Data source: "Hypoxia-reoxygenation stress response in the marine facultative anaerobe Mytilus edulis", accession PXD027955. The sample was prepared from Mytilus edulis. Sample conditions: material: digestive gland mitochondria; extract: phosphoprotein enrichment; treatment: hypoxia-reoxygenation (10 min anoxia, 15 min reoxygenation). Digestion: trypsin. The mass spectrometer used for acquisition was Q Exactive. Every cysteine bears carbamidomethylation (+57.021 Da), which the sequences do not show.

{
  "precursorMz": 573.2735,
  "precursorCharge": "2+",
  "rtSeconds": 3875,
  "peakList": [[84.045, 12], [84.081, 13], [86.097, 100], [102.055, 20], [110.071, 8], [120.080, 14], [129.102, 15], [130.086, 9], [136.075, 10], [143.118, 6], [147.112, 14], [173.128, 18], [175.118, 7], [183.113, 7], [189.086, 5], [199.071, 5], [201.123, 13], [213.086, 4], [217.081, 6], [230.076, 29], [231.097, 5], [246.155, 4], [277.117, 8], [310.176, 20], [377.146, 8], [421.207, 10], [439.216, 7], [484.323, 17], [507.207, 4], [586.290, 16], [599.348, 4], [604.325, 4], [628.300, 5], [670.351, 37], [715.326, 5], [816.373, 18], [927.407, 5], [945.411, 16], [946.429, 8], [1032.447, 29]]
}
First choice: LSETEFEYK
Probability: 0.99
Theoretical neutral mass: 1144.5288 Da
Precursor mass error: +3.2 ppm
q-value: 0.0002
Source protein: CD109 (MEDL_2887, A0A8S3PUP2)
Residues: 655-663
Order not fixed by the main ion series: none
Assigned peaks:
* 147.112 = y1 +K
* 310.176 = y2 +Y
* 439.216 = y3 +E
* 586.290 = y4 +F
* 715.326 = y5 +E
* 816.373 = y6 +T
* 945.411 = y7 +E
* 1032.447 = y8 +S
* 201.123 = b2 +LS
* 129.102 = y1-H2O
* 130.086 = y1-NH3
* 421.207 = y3-H2O
* 927.407 = y7-H2O
* 183.113 = b2-H2O
* 173.128 = a2
* 189.086 = internal-SE-CO
* 199.071 = internal-SE-H2O
* 213.086 = internal-ET-H2O
* 217.081 = internal-SE
* 231.097 = internal-ET
* 277.117 = internal-EF
* 507.207 = internal-ETEF
* 84.045 = imm E-H2O
* 84.081 = imm K-NH3
* 86.097 = imm L/I
* 102.055 = imm E
* 120.080 = imm F
* 136.075 = imm Y